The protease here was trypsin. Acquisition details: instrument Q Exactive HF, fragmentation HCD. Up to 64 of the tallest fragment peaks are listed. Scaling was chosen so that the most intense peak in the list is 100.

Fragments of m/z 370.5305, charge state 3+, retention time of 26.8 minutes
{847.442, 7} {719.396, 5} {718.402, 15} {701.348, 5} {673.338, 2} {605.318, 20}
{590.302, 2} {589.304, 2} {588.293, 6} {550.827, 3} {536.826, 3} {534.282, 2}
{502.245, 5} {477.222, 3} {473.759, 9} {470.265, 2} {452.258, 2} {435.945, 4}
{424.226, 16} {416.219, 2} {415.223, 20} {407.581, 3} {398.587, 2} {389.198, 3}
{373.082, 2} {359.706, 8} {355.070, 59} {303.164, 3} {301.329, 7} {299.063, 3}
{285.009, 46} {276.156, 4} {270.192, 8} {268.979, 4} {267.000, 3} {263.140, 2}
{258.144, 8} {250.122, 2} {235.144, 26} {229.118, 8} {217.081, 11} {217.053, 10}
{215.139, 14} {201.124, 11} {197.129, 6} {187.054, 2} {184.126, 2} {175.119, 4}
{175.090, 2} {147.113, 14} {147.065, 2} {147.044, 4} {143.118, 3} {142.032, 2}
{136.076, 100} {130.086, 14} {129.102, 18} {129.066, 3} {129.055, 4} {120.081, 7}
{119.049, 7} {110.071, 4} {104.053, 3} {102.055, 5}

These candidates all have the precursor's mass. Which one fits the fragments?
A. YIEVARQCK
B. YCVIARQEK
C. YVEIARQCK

Option C. Matched b and y fragment ions: 6 for A, 3 for B and 11 for C.

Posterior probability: 99%
Ion assignments: 102.055 (imm E); 129.102 (y1-H2O+); 130.086 (y1-NH3+); 136.076 (imm Y); 147.113 (y1+); 201.124 (int(VE-CO)); 229.118 (int(VE)); 235.144 (a2+); 250.122 (y2+); 263.140 (b2+); 303.164 (y5++); 359.706 (y6++); 415.223 (y7-H2O++); 424.226 (y7++); 473.759 (y8++); 534.282 (y4+); 588.293 (y5-NH3+); 605.318 (y5+); 718.402 (y6+); 847.442 (y7+)